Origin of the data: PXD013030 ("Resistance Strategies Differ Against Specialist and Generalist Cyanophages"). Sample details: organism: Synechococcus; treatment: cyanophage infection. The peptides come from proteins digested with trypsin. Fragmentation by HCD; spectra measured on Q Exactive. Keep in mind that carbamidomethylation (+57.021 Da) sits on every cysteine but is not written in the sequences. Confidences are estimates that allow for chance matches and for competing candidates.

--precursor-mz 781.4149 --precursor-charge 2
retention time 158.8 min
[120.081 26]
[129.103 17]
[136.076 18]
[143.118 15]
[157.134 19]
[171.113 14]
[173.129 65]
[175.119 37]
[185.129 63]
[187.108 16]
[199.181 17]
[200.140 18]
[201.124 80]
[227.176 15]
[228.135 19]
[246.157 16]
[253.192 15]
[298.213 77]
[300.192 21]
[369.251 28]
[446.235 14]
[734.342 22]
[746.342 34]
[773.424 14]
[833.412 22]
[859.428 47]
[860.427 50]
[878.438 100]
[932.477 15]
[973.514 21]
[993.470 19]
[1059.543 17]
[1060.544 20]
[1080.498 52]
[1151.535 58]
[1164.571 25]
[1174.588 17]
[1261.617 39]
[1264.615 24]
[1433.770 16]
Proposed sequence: IALLASDPELYSNR
Chance of being right: 99%
Modified residues: none | Molecular formula: C69H112N18O23 | Intensity explained: 47% | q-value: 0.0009 | Order not fixed by the main ion series: I1-A2, P8-N13
Explained peaks:
[120.081 26] [?]
[129.103 17] [?]
[136.076 18] [imm(Y)]
[143.118 15] [?]
[157.134 19] [a2]
[171.113 14] [?]
[173.129 65] [?]
[175.119 37] [y1]
[185.129 63] [b2]
[187.108 16] [?]
[199.181 17] [internal LL-CO]
[200.140 18] [?]
[201.124 80] [?]
[227.176 15] [internal LL]
[228.135 19] [?]
[246.157 16] [?]
[253.192 15] [?]
[298.213 77] [b3]
[300.192 21] [?]
[369.251 28] [internal ALLA]
[446.235 14] [?]
[734.342 22] [?]
[746.342 34] [?]
[773.424 14] [?]
[833.412 22] [?]
[859.428 47] [?]
[860.427 50] [y7-H2O]
[878.438 100] [y7]
[932.477 15] [?]
[973.514 21] [?]
[993.470 19] [y8]
[1059.543 17] [?]
[1060.544 20] [?]
[1080.498 52] [y9]
[1151.535 58] [y10]
[1164.571 25] [?]
[1174.588 17] [?]
[1261.617 39] [?]
[1264.615 24] [y11]
[1433.770 16] [?]
Another precursor seems to contribute: SIVSNSIINADAEAR (2+, m/z 780.41): 201.124 is b2; 246.157 is y2; 300.192 is b3; 446.235 is y4; 746.342 is y7; 859.428 is y8; 1059.543 is y10